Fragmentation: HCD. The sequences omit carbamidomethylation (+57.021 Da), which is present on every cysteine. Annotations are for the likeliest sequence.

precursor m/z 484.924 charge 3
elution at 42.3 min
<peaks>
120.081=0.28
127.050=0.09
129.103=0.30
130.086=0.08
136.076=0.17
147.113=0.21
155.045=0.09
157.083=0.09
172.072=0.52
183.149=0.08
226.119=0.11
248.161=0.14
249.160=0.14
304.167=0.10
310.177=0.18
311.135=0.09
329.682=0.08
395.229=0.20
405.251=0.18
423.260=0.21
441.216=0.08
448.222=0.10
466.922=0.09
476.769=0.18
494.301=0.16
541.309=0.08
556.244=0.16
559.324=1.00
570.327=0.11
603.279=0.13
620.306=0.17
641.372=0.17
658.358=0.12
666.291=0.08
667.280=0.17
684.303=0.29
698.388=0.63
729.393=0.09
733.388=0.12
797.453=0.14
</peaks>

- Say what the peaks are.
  {"147.113": "y1 +K", "441.216": "y3 +M(+15.99)F", "556.244": "y4 +D", "684.303": "y5 +Q", "405.251": "b3 +KYL", "559.324": "b5 +PG", "129.103": "y1-H2O", "130.086": "y1-NH3", "620.306": "y5-CH4SO", "666.291": "y5-H2O", "667.280": "y5-NH3", "733.388": "y6-CH4SO", "541.309": "b5-H2O", "120.081": "F immonium", "136.076": "Y immonium"}

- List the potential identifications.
  KYLPGPLQDM(+15.99)FK
Estimated confidence: very high, 99%
Lower-ranked matches: none found

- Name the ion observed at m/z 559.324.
  The peak at m/z 559.324 is b5: the first 5 residues (KYLPG), charge 1+.